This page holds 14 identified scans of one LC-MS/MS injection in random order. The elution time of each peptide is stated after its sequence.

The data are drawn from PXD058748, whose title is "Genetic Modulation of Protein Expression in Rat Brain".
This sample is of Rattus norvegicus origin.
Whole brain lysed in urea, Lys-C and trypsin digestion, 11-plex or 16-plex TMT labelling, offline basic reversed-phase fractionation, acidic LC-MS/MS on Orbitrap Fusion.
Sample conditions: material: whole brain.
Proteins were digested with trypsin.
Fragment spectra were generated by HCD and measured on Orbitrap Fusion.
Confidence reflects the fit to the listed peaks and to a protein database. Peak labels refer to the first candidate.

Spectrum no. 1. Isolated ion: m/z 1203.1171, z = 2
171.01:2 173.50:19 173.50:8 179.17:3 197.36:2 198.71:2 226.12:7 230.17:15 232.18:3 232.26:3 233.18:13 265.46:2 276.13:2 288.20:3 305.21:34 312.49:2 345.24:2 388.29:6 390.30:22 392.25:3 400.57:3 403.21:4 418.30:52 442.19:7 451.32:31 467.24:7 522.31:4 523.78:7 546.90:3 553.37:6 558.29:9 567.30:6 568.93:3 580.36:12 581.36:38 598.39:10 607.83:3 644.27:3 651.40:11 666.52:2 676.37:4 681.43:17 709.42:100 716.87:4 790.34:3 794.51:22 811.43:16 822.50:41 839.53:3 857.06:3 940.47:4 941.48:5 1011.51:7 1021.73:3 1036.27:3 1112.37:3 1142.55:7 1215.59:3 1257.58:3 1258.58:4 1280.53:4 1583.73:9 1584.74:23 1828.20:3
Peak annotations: {"y1": 451.32, "y2": 580.36, "y3": 651.40, "y4": 811.43, "y5": 940.47, "y6": 1011.51, "y7": 1142.55, "y8": 1257.58, "y11": 1583.73, "b1": 418.30, "b2": 581.36, "b3": 709.42, "b4": 822.50, "a1": 390.30, "a2": 553.37, "a3": 681.43, "a4": 794.51, "int PQ": 226.12, "int PQTD": 442.19, "int PQTDMA": 644.27, "whole tag": 305.21, "y8 M+1": 1258.58}
Interpretation: (tmtpro)-LYQIPQTDMAEC(cam)AEK(tmtpro) (prob. 99%)
RT (min): 72.0

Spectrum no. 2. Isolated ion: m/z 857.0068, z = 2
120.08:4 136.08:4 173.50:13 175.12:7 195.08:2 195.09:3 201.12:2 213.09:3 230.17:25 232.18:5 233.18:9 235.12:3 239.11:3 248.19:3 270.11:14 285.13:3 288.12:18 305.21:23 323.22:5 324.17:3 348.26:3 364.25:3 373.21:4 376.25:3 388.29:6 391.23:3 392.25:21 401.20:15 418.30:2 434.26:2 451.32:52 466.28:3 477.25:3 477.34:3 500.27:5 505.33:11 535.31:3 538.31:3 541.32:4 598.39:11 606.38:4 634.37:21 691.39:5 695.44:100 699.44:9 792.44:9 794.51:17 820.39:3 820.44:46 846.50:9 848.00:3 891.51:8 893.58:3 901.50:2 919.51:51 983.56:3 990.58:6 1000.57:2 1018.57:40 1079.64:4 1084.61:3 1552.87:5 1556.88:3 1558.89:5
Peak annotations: {"y1": 451.32, "y2": 598.39, "y3": 695.44, "y4": 794.51, "y5": 893.58, "y7": 1079.64, "b1": 392.25, "b2": 505.33, "b3": 634.37, "b4": 691.39, "b5": 820.44, "b6": 919.51, "b7": 1018.57, "b6-H2O": 901.50, "b7-H2O": 1000.57, "a1": 364.25, "a2": 477.34, "a3": 606.38, "a5": 792.44, "a6": 891.51, "a7": 990.58, "precursor-H2O 2+": 848.00, "imm(F)": 120.08, "whole tag": 305.21}
Interpretation: (tmtpro)-SLEGEVVPFK(tmtpro) (prob. 99%)
RT (min): 76.7

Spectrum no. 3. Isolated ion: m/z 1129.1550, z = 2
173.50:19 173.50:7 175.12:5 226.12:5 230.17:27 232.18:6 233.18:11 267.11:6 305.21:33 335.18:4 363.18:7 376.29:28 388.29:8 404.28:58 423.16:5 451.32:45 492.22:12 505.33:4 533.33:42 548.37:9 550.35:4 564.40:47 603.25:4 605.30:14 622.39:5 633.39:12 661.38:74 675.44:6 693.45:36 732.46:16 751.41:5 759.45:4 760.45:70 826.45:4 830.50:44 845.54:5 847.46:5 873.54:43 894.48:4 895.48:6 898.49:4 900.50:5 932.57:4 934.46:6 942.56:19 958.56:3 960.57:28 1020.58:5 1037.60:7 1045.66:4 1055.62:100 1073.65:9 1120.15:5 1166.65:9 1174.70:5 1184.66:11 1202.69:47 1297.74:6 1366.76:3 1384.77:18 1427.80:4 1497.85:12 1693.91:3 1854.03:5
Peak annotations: {"y1": 451.32, "y2": 564.40, "y3": 693.45, "y4": 830.50, "y5": 958.56, "y6": 1055.62, "y7": 1184.66, "y8": 1297.74, "y9": 1384.77, "y10": 1497.85, "y13": 1854.03, "b1": 404.28, "b2": 533.33, "b3": 661.38, "b4": 760.45, "b5": 873.54, "b6": 960.57, "b7": 1073.65, "b8": 1202.69, "b10": 1427.80, "b12": 1693.91, "b12 2+": 847.46, "y3-H2O": 675.44, "y6-H2O": 1037.60, "y7-H2O": 1166.65, "y9-H2O": 1366.76, "b6-H2O": 942.56, "b13-NH3 2+": 895.48, "a1": 376.29, "a2": 505.33, "a3": 633.39, "a4": 732.46, "a5": 845.54, "a6": 932.57, "a7": 1045.66, "a8": 1174.70, "precursor-H2O 2+": 1120.15, "int PQ": 226.12, "int HE": 267.11, "int PQH": 363.18, "int EPQH": 492.22, "int PQHEL": 605.30, "whole tag": 305.21}
Interpretation: (tmtpro)-VEQVLSLEPQHELK(tmtpro) (prob. 99%)
RT (min): 78.0

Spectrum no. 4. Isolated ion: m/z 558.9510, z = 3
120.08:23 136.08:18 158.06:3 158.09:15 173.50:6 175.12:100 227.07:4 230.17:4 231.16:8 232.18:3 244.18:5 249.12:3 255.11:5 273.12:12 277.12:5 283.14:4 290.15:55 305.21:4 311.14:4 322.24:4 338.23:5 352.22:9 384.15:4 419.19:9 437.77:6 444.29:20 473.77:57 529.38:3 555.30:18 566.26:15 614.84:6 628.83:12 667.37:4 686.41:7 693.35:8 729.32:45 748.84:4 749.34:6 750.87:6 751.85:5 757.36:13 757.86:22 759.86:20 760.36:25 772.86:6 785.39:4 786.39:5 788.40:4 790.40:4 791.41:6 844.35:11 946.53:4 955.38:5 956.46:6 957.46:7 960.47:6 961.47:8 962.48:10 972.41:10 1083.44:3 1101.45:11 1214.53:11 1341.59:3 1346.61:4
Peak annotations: {"y1": 175.12, "y2": 290.15, "y3": 419.19, "y4": 566.26, "y5": 729.32, "y6": 844.35, "y7": 972.41, "y8": 1101.45, "y9": 1214.53, "b1 2+": 231.16, "b3 2+": 352.22, "b5": 946.53, "b5 2+": 473.77, "b6 2+": 555.30, "b7 2+": 628.83, "b8 2+": 693.35, "b9 2+": 750.87, "y1-NH3": 158.09, "y2-NH3": 273.12, "y7-NH3": 955.38, "y8-H2O": 1083.44, "b3-NH3": 686.41, "int FE-CO": 249.12, "int FE": 277.12, "int YF-CO": 283.14, "int YF": 311.14, "imm(F)": 120.08, "imm(Y)": 136.08, "whole tag": 305.21}
Interpretation: (tmtpro)-RIEQDYFEDR (prob. 99%)
RT (min): 36.4

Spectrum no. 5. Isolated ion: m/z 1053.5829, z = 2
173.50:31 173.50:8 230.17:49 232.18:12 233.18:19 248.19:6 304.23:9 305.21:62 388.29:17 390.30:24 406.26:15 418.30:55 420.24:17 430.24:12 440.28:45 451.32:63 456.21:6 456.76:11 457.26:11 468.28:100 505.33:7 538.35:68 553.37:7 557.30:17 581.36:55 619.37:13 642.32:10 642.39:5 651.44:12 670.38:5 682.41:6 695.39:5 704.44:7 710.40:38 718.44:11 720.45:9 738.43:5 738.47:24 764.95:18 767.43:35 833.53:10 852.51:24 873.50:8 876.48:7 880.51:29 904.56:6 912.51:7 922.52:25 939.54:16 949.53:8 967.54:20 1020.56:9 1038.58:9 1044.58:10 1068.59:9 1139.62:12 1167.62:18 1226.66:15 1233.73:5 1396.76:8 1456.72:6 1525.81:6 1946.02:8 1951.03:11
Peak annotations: {"y1": 451.32, "y2": 538.35, "y3": 651.44, "y4": 738.47, "y5": 852.51, "y6": 939.54, "y7": 1068.59, "y8": 1139.62, "y9": 1226.66, "y11": 1396.76, "y12": 1525.81, "b1": 468.28, "b2": 581.36, "b3": 710.40, "b4": 767.43, "b5": 880.51, "b6": 967.54, "b7": 1038.58, "b8": 1167.62, "y6-NH3": 922.52, "b6-H2O": 949.53, "b7-H2O": 1020.56, "a1": 440.28, "a2": 553.37, "a3": 682.41, "precursor-H2O 2+": 1044.58, "whole tag": 305.21}
Interpretation: (tmtpro)-YIEGLSAESNSISK(tmtpro) (prob. 99%)
RT (min): 66.8

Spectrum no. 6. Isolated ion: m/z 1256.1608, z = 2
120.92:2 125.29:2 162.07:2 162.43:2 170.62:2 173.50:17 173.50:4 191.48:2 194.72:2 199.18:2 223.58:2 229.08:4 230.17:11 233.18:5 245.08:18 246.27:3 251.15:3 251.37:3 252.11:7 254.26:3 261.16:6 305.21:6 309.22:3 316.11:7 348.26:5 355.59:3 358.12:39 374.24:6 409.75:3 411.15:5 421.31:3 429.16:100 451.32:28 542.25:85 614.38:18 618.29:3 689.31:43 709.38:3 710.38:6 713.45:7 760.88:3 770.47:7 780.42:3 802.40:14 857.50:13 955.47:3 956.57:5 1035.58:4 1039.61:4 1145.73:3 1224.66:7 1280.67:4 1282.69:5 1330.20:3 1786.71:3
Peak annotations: {"y1": 451.32, "y2": 614.38, "y3": 713.45, "y4": 770.47, "y5": 857.50, "y6": 956.57, "b2": 229.08, "b3": 358.12, "b4": 429.16, "b5": 542.25, "b6": 689.31, "b7": 802.40, "y7-CH4SO": 1039.61, "y9-CH4SO": 1282.69, "b4-H2O": 411.15, "int DE": 245.08, "int LH": 251.15, "int HN": 252.11, "int LF": 261.16, "int DEA": 316.11, "int LFL": 374.24, "whole tag": 305.21}
Interpretation: (ac)-ADEALFLLLHNEM(ox)VSGVYK(tmtpro) (prob. 99%)
RT (min): 99.0

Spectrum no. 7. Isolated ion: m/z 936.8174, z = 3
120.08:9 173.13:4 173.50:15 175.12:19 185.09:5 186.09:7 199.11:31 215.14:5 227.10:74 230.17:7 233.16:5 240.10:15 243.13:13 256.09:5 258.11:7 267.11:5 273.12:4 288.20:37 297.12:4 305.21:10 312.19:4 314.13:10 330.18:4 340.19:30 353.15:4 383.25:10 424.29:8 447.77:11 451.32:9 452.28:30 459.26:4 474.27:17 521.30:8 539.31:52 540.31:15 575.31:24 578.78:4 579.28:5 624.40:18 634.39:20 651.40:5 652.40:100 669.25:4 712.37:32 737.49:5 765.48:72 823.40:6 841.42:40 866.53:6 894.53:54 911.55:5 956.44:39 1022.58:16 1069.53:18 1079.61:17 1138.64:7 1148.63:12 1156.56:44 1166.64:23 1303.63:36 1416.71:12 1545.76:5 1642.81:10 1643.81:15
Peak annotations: {"y1": 175.12, "y2": 288.20, "y4": 474.27, "y5": 575.31, "y6": 712.37, "y7": 841.42, "y8": 956.44, "y9": 1069.53, "y10": 1156.56, "y10 2+": 578.78, "y11": 1303.63, "y12": 1416.71, "y13": 1545.76, "y14": 1642.81, "b1": 452.28, "b2": 539.31, "b3": 652.40, "b4": 765.48, "b5": 894.53, "b6": 1022.58, "b7": 1079.61, "b8": 1166.64, "y7-H2O": 823.40, "b2-H2O": 521.30, "b3-H2O": 634.39, "b8-H2O": 1148.63, "a1": 424.29, "a3": 624.40, "a4": 737.49, "a5": 866.53, "a8": 1138.64, "int SP": 185.09, "int QG": 186.09, "int PE-CO": 199.11, "int LE-CO": 215.14, "int PE": 227.10, "int EQ-H2O": 240.10, "int LE": 243.13, "int EQ": 258.11, "int EH": 267.11, "int QGS": 273.12, "int SPE": 314.13, "int PEL": 340.19, "imm(F)": 120.08, "whole tag": 305.21, "y10 2+ M+1": 579.28, "y14 M+1": 1643.81}
Interpretation: (tmtpro)-FSILEQGSPELFSIDEHTGEIR (prob. 99%)
RT (min): 93.5

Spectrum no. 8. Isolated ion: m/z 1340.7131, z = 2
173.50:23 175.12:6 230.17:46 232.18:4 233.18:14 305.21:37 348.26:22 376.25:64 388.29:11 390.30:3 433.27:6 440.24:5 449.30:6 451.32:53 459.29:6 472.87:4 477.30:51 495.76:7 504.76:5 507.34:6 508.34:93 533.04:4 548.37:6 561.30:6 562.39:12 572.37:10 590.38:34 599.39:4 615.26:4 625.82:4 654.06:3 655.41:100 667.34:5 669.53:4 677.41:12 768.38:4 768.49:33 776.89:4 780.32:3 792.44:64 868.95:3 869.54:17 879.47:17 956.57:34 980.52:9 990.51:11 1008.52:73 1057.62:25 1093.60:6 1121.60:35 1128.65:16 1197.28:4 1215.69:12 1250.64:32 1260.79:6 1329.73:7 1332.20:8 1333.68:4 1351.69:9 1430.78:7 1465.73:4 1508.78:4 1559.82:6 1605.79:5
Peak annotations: {"y1": 451.32, "y2": 508.34, "y3": 655.41, "y4": 768.49, "y5": 869.54, "y6": 956.57, "y7": 1057.62, "y8": 1128.65, "y9": 1215.69, "y10": 1329.73, "y11": 1430.78, "y12": 1559.82, "b1": 376.25, "b2": 477.30, "b3": 590.38, "b4": 677.41, "b5": 792.44, "b6": 879.47, "b7": 1008.52, "b8": 1121.60, "b9": 1250.64, "b10": 1351.69, "b11": 1465.73, "b2-H2O": 459.29, "b3-H2O": 572.37, "b7-H2O": 990.51, "b10-H2O": 1333.68, "b13-H2O": 1605.79, "a1": 348.26, "a2": 449.30, "a3": 562.39, "a7": 980.52, "a8": 1093.60, "precursor-NH3 2+": 1332.20, "whole tag": 305.21}
Interpretation: (tmtpro)-ATLSDSEIETNSATSTIFGK(tmtpro) (prob. 99%)
RT (min): 84.1

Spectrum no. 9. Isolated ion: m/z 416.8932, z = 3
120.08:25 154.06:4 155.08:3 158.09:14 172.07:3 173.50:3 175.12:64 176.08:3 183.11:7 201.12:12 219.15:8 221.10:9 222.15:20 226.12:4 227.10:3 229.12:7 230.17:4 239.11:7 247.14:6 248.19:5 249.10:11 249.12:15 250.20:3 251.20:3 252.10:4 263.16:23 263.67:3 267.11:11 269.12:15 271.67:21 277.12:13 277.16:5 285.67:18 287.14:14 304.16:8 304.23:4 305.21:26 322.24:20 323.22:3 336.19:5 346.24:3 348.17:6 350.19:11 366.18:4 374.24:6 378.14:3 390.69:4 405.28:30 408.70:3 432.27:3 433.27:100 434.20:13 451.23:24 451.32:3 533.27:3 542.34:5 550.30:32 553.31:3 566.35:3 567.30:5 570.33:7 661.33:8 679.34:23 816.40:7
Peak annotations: {"y1": 175.12, "y2": 304.16, "y3": 451.23, "y3 2+": 226.12, "y4": 550.30, "y5": 679.34, "y6": 816.40, "y6 2+": 408.70, "b1": 433.27, "b2": 570.33, "b2 2+": 285.67, "b3 2+": 350.19, "y1-NH3": 158.09, "y2-NH3": 287.14, "y3-NH3": 434.20, "y4-NH3": 533.27, "y5-H2O": 661.33, "b2-NH3": 553.31, "b2-NH3 2+": 277.16, "a1": 405.28, "a2": 542.34, "int EV-CO": 201.12, "int VF-CO": 219.15, "int EV": 229.12, "int HE-CO": 239.11, "int VF": 247.14, "int HE-H2O": 249.10, "int FE-CO": 249.12, "int HE": 267.11, "int FE": 277.12, "int HEV-H2O": 348.17, "int HEV": 366.18, "imm(F)": 120.08, "whole tag": 305.21}
Interpretation: (tmtpro)-QHEVFER (prob. 99%)
RT (min): 16.4

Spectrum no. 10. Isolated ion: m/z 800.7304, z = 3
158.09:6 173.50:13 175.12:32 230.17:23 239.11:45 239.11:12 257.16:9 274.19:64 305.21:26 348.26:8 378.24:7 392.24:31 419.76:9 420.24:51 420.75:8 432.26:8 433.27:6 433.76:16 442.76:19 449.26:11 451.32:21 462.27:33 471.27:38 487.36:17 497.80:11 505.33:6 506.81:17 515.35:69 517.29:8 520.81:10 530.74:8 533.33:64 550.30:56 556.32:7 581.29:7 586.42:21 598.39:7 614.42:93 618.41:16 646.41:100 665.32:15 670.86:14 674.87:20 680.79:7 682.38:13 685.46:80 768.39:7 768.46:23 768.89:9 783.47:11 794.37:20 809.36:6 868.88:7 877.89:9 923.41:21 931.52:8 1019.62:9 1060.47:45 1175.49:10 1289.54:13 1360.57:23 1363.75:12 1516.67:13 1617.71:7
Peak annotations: {"y1": 175.12, "y2": 274.19, "y4": 550.30, "y5": 665.32, "y6": 794.37, "y7": 923.41, "y8": 1060.47, "y8 2+": 530.74, "y9": 1175.49, "y10": 1289.54, "y11": 1360.57, "y11 2+": 680.79, "y13": 1516.67, "y14": 1617.71, "y14 2+": 809.36, "y15 2+": 877.89, "b1": 420.24, "b2": 533.33, "b3": 646.41, "b4": 783.47, "b4 2+": 392.24, "b5 2+": 442.76, "b6 2+": 471.27, "b7 2+": 520.81, "b8 2+": 556.32, "b10 2+": 670.86, "y1-NH3": 158.09, "y2-NH3": 257.16, "y15-H2O 2+": 868.88, "b5-H2O 2+": 433.76, "b6-H2O 2+": 462.27, "a2": 505.33, "a3": 618.41, "int HT": 239.11, "whole tag": 305.21}
Interpretation: (tmtpro)-DLIHTGVANDHEEDFEVR (prob. 99%)
RT (min): 49.5

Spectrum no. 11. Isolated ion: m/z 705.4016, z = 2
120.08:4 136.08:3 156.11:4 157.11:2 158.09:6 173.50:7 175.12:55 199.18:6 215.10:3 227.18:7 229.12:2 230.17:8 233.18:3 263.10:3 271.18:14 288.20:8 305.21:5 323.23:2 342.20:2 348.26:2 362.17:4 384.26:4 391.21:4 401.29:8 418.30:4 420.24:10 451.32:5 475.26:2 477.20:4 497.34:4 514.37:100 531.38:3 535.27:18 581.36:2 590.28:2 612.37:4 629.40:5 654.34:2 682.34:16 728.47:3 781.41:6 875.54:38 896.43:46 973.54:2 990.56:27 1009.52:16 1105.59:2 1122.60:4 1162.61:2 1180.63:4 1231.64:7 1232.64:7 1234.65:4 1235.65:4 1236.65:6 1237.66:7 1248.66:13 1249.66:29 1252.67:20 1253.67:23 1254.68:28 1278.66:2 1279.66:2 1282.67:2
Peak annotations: {"y1": 175.12, "y2": 288.20, "y3": 401.29, "y4": 514.37, "y5": 629.40, "y6": 728.47, "y7": 875.54, "y8": 990.56, "b1": 420.24, "b2": 535.27, "b3": 682.34, "b4": 781.41, "b5": 896.43, "b6": 1009.52, "b7": 1122.60, "y1-H2O": 157.11, "y1-NH3": 158.09, "y2-NH3": 271.18, "y3-NH3": 384.26, "y4-NH3": 497.34, "y5-NH3": 612.37, "y8-NH3": 973.54, "a3": 654.34, "int LL-CO": 199.18, "int VD": 215.10, "int LL": 227.18, "int DL": 229.12, "int DF": 263.10, "int DLL": 342.20, "int DFV": 362.17, "int FVDL": 475.26, "int DFVD": 477.20, "imm(F)": 120.08, "whole tag": 305.21}
Interpretation: (tmtpro)-DDFVDLLLR (prob. 99%)
RT (min): 95.7

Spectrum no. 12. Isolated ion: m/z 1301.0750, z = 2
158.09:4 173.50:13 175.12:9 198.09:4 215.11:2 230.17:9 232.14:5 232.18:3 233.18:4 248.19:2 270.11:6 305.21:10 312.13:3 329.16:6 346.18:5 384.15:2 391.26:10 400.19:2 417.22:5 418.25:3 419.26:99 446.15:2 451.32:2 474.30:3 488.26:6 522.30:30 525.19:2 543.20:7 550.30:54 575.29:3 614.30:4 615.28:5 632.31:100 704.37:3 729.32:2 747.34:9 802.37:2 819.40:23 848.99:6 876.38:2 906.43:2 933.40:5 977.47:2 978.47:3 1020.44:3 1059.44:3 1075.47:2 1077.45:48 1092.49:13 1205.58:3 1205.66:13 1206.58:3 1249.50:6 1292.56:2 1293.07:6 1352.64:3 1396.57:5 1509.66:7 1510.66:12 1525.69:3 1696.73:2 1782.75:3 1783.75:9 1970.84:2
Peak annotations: {"y1": 175.12, "y2": 232.14, "y3": 346.18, "y4": 417.22, "y5": 488.26, "y6": 575.29, "y7": 632.31, "y8": 747.34, "y9": 876.38, "y10": 933.40, "y11": 1020.44, "y12": 1077.45, "y14": 1249.50, "y15": 1396.57, "y16": 1509.66, "y19": 1782.75, "b1": 419.26, "b2": 550.30, "b4": 704.37, "b5": 819.40, "b6": 906.43, "b7": 977.47, "b8": 1092.49, "b9": 1205.58, "b10": 1352.64, "y1-NH3": 158.09, "y2-NH3": 215.11, "y3-NH3": 329.16, "y4-NH3": 400.19, "y7-H2O": 614.30, "y7-NH3": 615.28, "y8-H2O": 729.32, "y12-H2O": 1059.44, "b5-NH3": 802.37, "b8-NH3": 1075.47, "a1": 391.26, "a2": 522.30, "precursor-NH3 2+": 1292.56, "int PGD": 270.11, "int PGDSAD": 543.20, "whole tag": 305.21, "b9 M+1": 1206.58, "precursor-NH3 2+ M+1": 1293.07, "y16 M+1": 1510.66}
Interpretation: (tmtpro)-NMPGDSADLFGDGSGEDGSAANGR (prob. 99%)
RT (min): 55.3

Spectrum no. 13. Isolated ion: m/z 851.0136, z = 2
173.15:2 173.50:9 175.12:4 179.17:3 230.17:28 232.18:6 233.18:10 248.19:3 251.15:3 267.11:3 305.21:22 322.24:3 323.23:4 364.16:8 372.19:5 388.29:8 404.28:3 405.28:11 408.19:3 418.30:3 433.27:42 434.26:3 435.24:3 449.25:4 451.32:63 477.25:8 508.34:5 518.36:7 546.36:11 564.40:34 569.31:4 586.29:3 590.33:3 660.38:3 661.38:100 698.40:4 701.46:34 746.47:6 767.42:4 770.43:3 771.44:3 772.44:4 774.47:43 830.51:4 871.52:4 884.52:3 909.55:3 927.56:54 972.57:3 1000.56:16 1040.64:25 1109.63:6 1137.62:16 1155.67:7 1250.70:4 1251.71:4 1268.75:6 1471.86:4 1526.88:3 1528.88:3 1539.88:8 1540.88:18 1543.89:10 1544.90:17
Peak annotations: {"y1": 451.32, "y2": 564.40, "y3": 701.46, "y4": 830.51, "y5": 927.56, "y6": 1040.64, "y7": 1155.67, "y8": 1268.75, "b1": 433.27, "b2": 546.36, "b3": 661.38, "b4": 774.47, "b5": 871.52, "b6": 1000.56, "b7": 1137.62, "b7 2+": 569.31, "b8": 1250.70, "y5-H2O": 909.55, "a1": 405.28, "a2": 518.36, "a4": 746.47, "a6": 972.57, "a7": 1109.63, "int HL": 251.15, "int EH": 267.11, "int PEH": 364.16, "int LPEH": 477.25, "whole tag": 305.21, "b8 M+1": 1251.71}
Interpretation: (tmtpro)-QLDLPEHLK(tmtpro) (prob. 99%)
RT (min): 59.8

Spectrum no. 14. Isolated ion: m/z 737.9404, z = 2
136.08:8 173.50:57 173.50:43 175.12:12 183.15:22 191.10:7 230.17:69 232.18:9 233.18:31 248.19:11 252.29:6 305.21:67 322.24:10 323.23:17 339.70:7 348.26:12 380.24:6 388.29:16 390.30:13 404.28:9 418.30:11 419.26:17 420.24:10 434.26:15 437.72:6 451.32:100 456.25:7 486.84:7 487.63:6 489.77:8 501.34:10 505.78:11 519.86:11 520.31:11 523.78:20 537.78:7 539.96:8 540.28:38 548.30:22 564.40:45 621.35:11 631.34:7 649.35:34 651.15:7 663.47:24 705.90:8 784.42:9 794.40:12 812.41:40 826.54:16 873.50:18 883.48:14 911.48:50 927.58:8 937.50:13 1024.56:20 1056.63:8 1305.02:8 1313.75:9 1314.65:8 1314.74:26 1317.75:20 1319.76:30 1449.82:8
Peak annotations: {"y1": 451.32, "y2": 564.40, "y3": 663.47, "y4": 826.54, "y5": 927.58, "y6": 1056.63, "b1": 419.26, "b2": 548.30, "b3": 649.35, "b4": 812.41, "b5": 911.48, "b6": 1024.56, "b3-H2O": 631.34, "b4-H2O": 794.40, "a2": 520.31, "a3": 621.35, "a4": 784.42, "a5": 883.48, "imm(Y)": 136.08, "whole tag": 305.21}
Interpretation: (tmtpro)-NETYVLK(tmtpro) (prob. 99%)
RT (min): 45.0